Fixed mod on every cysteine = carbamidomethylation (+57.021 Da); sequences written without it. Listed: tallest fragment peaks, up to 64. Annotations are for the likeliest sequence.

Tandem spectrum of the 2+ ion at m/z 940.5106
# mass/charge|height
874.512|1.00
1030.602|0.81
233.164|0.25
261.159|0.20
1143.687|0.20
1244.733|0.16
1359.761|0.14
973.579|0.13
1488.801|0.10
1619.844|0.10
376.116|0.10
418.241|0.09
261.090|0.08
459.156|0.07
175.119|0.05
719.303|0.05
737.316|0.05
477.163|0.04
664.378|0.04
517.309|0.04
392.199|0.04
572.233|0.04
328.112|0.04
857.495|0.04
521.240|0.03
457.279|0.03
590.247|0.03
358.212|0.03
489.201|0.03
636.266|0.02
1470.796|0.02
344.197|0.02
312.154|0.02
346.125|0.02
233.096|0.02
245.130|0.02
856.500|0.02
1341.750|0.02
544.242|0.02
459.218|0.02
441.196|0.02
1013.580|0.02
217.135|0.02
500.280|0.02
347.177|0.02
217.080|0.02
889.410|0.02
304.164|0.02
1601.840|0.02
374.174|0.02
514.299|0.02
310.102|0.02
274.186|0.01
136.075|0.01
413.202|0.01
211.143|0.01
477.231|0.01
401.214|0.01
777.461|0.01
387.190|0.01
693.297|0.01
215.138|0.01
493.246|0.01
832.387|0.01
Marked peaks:
175.119	y1
211.143	internal-PL
215.138	internal-TI
217.080	internal-DT
217.135	internal-IM-CO
233.096	internal-ME-CO
233.164	a2
245.130	internal-IM
261.090	internal-ME
261.159	b2
274.186	y2
304.164	internal-FVG
328.112	internal-EDT-H2O
346.125	internal-EDT
358.212	internal-PLF
374.174	internal-IME
376.116	internal-MED
387.190	internal-DTIG
392.199	b3
401.214	y4-NH3
418.241	y4
457.279	internal-VPLF
477.163	internal-MEDT
489.201	internal-IMED
493.246	a4
500.280	y5-NH3
514.299	internal-PLFVG
517.309	y5
521.240	b4
636.266	b5
664.378	y6
719.303	b6-H2O
737.316	b6
777.461	y7
832.387	b7-H2O
856.500	y8-H2O
874.512	y8
889.410	b8-H2O
973.579	y9
1013.580	y10-NH3
1030.602	y10
1143.687	y11
1244.733	y12
1341.750	y13-H2O
1359.761	y13
1470.796	y14-H2O
1488.801	y14
1601.840	y15-H2O
1619.844	y15
Suggested sequence: FIMEDTIGVPLFVGSVR, strong
Modified residues: none
Theoretical neutral mass: 1878.9914 Da
Mass error: +8.1 ppm
Cleavages seen: 14 of 16
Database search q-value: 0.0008
Measured neutral mass: 1879.007 Da
Peptide ends: one end was not made by the enzyme
Stretches of unproven order: F1-I2, G14-S15

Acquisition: Protein digestion was performed with trypsin. The spectra were recorded on Q Exactive Plus.